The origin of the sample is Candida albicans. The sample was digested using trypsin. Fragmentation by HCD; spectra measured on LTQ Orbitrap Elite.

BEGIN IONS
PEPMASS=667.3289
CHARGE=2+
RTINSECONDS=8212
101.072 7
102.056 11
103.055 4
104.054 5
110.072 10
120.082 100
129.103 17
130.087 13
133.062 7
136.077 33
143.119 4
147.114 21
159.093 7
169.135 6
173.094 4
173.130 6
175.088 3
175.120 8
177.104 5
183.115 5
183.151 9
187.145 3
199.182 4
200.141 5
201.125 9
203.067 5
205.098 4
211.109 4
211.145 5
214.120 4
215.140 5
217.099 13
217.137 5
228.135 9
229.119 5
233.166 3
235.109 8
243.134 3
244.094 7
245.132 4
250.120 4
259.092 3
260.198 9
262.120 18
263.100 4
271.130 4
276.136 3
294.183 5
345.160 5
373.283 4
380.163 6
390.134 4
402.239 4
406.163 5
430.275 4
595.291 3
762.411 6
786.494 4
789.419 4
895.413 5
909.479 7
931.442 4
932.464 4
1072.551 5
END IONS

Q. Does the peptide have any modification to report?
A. No, none.

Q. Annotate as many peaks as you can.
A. 147.114 y1 +K, 260.198 y2 +L, 373.283 y3 +L, 762.411 y6 +EEM, 909.479 y7 +F, 1072.551 y8 +Y, 262.120 b2 +FN, 129.103 y1-H2O, 130.087 y1-NH3, 217.137 int ML-CO, 245.132 int ML, 259.092 int EE, 390.134 int EEM, 406.163 int FEE, 102.056 immonium E, 104.054 immonium M, 120.082 immonium F, 136.077 immonium Y

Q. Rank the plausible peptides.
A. {"FNYFEEMLLK": "confident"}

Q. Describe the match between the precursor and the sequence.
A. The calculated m/z is 667.3285, so the error is +0.6 ppm.

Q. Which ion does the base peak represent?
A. m/z 120.082 is due to immonium F, that is, the immonium ion of phenylalanine.

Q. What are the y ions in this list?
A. y1, y2, y3, y6, y7 and y8.